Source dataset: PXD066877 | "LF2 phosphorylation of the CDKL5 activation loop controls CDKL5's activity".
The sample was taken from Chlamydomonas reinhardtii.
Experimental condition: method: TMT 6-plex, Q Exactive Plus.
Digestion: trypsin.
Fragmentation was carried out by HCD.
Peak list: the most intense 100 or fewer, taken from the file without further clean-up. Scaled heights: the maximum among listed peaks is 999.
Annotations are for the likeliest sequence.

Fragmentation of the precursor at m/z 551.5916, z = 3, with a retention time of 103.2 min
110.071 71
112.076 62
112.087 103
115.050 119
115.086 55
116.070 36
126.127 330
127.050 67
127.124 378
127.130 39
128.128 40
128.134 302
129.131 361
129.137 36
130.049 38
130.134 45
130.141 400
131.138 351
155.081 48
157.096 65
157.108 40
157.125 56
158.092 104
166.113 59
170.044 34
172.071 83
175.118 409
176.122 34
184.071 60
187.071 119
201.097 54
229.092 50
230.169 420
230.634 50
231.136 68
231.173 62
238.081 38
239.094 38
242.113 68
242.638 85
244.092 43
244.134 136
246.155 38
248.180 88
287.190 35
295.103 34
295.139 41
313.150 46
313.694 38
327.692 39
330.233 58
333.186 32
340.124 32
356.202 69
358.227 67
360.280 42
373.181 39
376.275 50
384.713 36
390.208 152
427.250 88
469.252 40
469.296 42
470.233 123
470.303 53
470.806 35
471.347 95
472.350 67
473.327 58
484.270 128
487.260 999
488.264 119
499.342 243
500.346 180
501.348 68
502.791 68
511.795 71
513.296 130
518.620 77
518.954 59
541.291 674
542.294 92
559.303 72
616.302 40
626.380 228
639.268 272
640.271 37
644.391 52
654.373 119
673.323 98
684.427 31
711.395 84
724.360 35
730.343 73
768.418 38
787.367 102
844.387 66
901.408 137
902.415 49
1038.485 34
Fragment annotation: immonium R-NH3 112.09 | internal GG 115.05 | reporter 126.13 | reporter 127.12 | reporter 127.13 | reporter 128.13 | reporter 128.13 | reporter 129.13 | reporter 129.14 | reporter 130.13 | reporter 130.14 | reporter 131.14 | internal PG 155.08 | y1-H2O 157.11 | y1-NH3 158.09 | internal GGG 172.07 | y1 175.12 | y1 isotope 176.12 | internal GE 187.07 | internal GGGG 229.09 | whole tag 230.17 | whole tag isotope 231.17 | internal PGS 242.11 | internal GGE 244.09 | y5++ 244.13 | y2 246.16 | b1 287.19 | internal PGSA 313.15 | a2 330.23 | y3 333.19 | b2 358.23 | y4-NH3 373.18 | y4 390.21 | b3-H3PO4 427.25 | y5-H2O 469.25 | y5-NH3 470.23 | b4-H3PO4 484.27 | y5 487.26 | y5 isotope 488.26 | b5-H3PO4 541.29 | b5-H3PO4 isotope 542.29 | y6 616.30 | b5 639.27 | b5 isotope 640.27 | b6-H3PO4 654.37 | y7 673.32 | b7-H3PO4 711.40 | y8 730.34 | b8-H3PO4 768.42 | y9 787.37 | y10 844.39 | y11 901.41 | y11 isotope 902.42
Suggested sequence: [TMT6plex]-GAS[Phospho]GGLGGGGGEPGSAR
Assignment confidence: high, 99%
Modifications: a TMT 6/10/11-plex tag on the N-terminus and phosphorylation on S3
Chemical formula: C60[13C]4H107N21[15N]O27P
Calculated monoisotopic mass: 1651.7518 Da
Intensity explained: 72%
Bonds covered: 14 of 16
Protein match: Uncharacterized protein (CHLRE_13g564500v5, A0A2K3CZ84)
Taxon: Chlamydomonas reinhardtii
Residues the ladder does not order: S3-G5